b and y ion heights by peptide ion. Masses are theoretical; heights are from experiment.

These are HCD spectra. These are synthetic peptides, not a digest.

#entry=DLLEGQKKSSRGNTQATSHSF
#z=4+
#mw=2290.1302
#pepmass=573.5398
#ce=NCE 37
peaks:
166.086 (0.43) [y_1] 229.118 (1.00) [b_2] 253.118 (0.62) [y_2] 342.202 (0.10) [b_3] 390.177 (0.30) [y_3] 477.209 (0.12) [y_4]
503.246 (0.03) [y_14+++] 528.266 (0.06) [b_5] 545.945 (0.09) [y_15+++] 578.257 (0.13) [y_5] 607.638 (0.33) [y_17+++] 646.803 (0.05) [y_12++]
649.294 (0.23) [y_6] 650.652 (0.43) [y_18+++] 656.325 (0.05) [b_6] 688.347 (0.67) [y_19+++] 690.319 (0.26) [y_13++] 707.376 (0.11) [b_13++]
754.366 (0.38) [y_14++] 757.900 (0.05) [b_14++] 818.414 (0.23) [y_15++] 857.448 (0.04) [b_16++] 910.954 (0.10) [y_17++]

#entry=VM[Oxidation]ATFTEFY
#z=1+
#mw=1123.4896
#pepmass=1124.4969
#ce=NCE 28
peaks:
182.081 (0.10) [y_1] 247.111 (0.88) [b_2] 318.148 (0.82) [b_3] 329.150 (0.33) [y_2] 419.196 (1.00) [b_4] 458.192 (0.08) [y_3]
559.240 (0.12) [y_4] 566.264 (0.59) [b_5] 667.312 (0.36) [b_6] 706.308 (0.20) [y_5] 796.355 (0.70) [b_7] 807.356 (0.08) [y_6]
878.393 (0.06) [y_7] 943.423 (0.34) [b_8] 1025.428 (0.02) [y_8]

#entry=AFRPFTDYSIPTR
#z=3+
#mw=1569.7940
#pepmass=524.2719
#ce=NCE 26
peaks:
175.119 (0.04) [y_1] 187.113 (0.11) [y_3++] 219.113 (0.01) [b_2] 243.655 (0.03) [y_4++] 276.167 (0.02) [y_2] 360.695 (0.03) [b_6++]
368.703 (0.03) [y_6++] 373.219 (1.00) [y_3] 375.214 (0.05) [b_3] 418.208 (0.05) [b_7++] 476.740 (0.01) [y_8++] 486.303 (0.16) [y_4]
499.740 (0.08) [b_8++] 543.256 (0.11) [b_9++] 573.336 (0.38) [y_5] 599.798 (0.01) [b_10++] 619.335 (0.05) [b_5] 676.852 (0.04) [y_11++]
720.383 (0.04) [b_6] 736.399 (0.08) [y_6] 750.386 (0.02) [y_12++] 835.410 (0.29) [b_7] 851.426 (0.04) [y_7] 998.473 (0.06) [b_8]
1085.505 (0.15) [b_9] 1198.589 (0.03) [b_10]

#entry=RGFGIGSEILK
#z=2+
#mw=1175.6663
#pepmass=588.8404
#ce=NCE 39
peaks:
147.113 (0.35) [y_1] 260.197 (0.18) [y_2] 294.666 (0.01) [b_6++] 373.281 (0.02) [y_3] 418.220 (0.04) [b_4] 531.304 (0.06) [b_5]
588.325 (0.10) [b_6] 675.357 (0.13) [b_7] 804.400 (1.00) [b_8] 917.484 (0.23) [b_9] 1030.568 (0.06) [b_10]

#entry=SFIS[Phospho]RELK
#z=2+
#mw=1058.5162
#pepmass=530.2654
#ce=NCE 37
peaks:
147.113 (1.00) [y_1] 235.108 (0.56) [b_2] 260.197 (0.71) [y_2] 389.239 (0.03) [y_3] 545.341 (0.16) [y_4] 712.339 (0.05) [y_5]
800.334 (0.07) [b_6]

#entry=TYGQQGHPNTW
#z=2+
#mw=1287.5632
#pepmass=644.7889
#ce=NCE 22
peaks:
205.097 (0.12) [y_1] 265.118 (0.40) [b_2] 306.145 (0.10) [y_2] 322.140 (0.05) [b_3] 420.188 (0.01) [y_3] 450.198 (0.09) [b_4]
484.223 (0.02) [y_8++] 492.220 (0.02) [b_9++] 512.733 (0.24) [y_9++] 517.241 (0.22) [y_4] 542.744 (0.24) [b_10++] 578.257 (0.07) [b_5]
594.265 (0.14) [y_10++] 635.278 (0.06) [b_6] 654.299 (0.04) [y_5] 711.321 (0.19) [y_6] 772.337 (0.19) [b_7] 839.379 (0.18) [y_7]
967.438 (0.06) [y_8] 983.433 (0.10) [b_9] 1024.459 (1.00) [y_9] 1084.481 (0.13) [b_10] 1187.523 (0.02) [y_10]

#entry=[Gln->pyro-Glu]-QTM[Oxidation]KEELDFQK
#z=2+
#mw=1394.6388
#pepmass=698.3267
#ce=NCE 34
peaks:
147.113 (1.00) [y_1] 213.087 (0.03) [b_2] 275.171 (0.49) [y_2] 360.122 (0.29) [b_3] 373.655 (0.02) [b_6++] 422.240 (0.99) [y_3]
430.197 (0.01) [b_7++] 487.710 (0.02) [b_8++] 488.217 (0.17) [b_4] 518.769 (0.15) [y_8++] 537.267 (0.48) [y_4] 592.287 (0.08) [y_9++]
617.260 (0.31) [b_5] 650.351 (0.36) [y_5] 746.303 (0.30) [b_6] 779.393 (0.45) [y_6] 859.387 (0.17) [b_7] 908.436 (0.55) [y_7]
974.414 (0.50) [b_8] 1036.531 (0.19) [y_8] 1121.482 (0.08) [b_9] 1249.541 (0.04) [b_10]

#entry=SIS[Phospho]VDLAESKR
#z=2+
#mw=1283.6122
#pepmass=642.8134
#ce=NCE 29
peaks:
175.119 (0.16) [y_1] 201.123 (0.20) [b_2] 303.214 (0.02) [y_2] 352.208 (0.06) [y_6++] 368.122 (0.09) [b_3] 390.246 (0.13) [y_3]
409.722 (0.05) [y_7++] 459.256 (0.07) [y_8++] 519.289 (0.18) [y_4] 542.755 (0.21) [y_9++] 582.217 (0.07) [b_5] 590.326 (0.41) [y_5]
703.410 (0.38) [y_6] 818.437 (1.00) [y_7] 917.505 (0.25) [y_8] 1084.503 (0.21) [y_9]

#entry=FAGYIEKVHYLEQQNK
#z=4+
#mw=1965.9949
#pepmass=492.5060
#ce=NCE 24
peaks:
147.113 (0.02) [y_1] 219.113 (0.13) [b_2] 403.541 (0.04) [b_10+++] 441.236 (0.02) [b_11+++] 461.735 (0.05) [y_7++] 484.250 (0.05) [b_12+++]
510.275 (0.04) [y_12+++] 517.273 (0.05) [y_4] 523.277 (0.11) [b_9++] 564.630 (0.04) [y_13+++] 579.799 (0.02) [y_9++] 583.637 (0.78) [y_14+++]
604.809 (0.05) [b_10++] 607.316 (1.00) [y_15+++] 643.846 (0.05) [y_10++] 646.315 (0.16) [y_5] 708.367 (0.15) [y_11++] 759.400 (0.05) [y_6]
764.910 (0.13) [y_12++]

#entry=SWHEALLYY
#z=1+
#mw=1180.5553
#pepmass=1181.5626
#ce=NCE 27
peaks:
411.178 (0.26) [b_3] 540.220 (0.42) [b_4] 611.257 (0.78) [b_5] 724.341 (1.00) [b_6] 837.425 (0.87) [b_7] 908.451 (0.13) [y_7]
1000.489 (0.41) [b_8]

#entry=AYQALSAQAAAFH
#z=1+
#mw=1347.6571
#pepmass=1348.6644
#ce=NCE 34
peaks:
156.077 (0.91) [y_1] 235.108 (0.17) [b_2] 303.145 (0.56) [y_2] 363.166 (1.00) [b_3] 374.182 (0.35) [y_3] 434.203 (0.99) [b_4]
445.219 (0.35) [y_4] 516.257 (0.36) [y_5] 547.287 (0.40) [b_5] 634.320 (0.19) [b_6] 644.315 (0.13) [y_6] 705.357 (0.14) [b_7]
715.352 (0.23) [y_7] 802.384 (0.22) [y_8] 833.415 (0.12) [b_8] 904.452 (0.24) [b_9] 915.468 (0.05) [y_9] 975.489 (0.10) [b_10]
986.505 (0.05) [y_10] 1046.526 (0.05) [b_11]

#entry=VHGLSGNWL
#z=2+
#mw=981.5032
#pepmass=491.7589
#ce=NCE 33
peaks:
132.102 (0.40) [y_1] 237.135 (0.55) [b_2] 294.156 (0.30) [b_3] 318.181 (0.12) [y_2] 407.240 (0.23) [b_4] 426.212 (0.01) [b_8++]
494.272 (0.14) [b_5] 551.294 (0.13) [b_6] 665.337 (1.00) [b_7] 851.416 (0.17) [b_8]

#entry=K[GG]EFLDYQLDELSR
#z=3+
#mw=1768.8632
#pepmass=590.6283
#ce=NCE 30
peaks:
175.119 (0.05) [y_1] 262.151 (0.10) [y_2] 366.698 (0.03) [y_6++] 372.188 (0.11) [b_2] 374.187 (0.03) [b_5++] 375.235 (0.17) [y_3]
455.719 (0.05) [b_6++] 504.278 (0.34) [y_4] 512.259 (0.01) [y_8++] 519.256 (0.12) [b_3] 519.748 (0.03) [b_7++] 576.290 (0.01) [b_8++]
619.305 (1.00) [y_5] 632.340 (0.13) [b_4] 732.389 (0.86) [y_6] 747.367 (0.70) [b_5] 860.447 (0.14) [y_7] 910.430 (0.24) [b_6]
1023.511 (0.02) [y_8] 1038.489 (0.22) [b_7] 1151.573 (0.01) [b_8]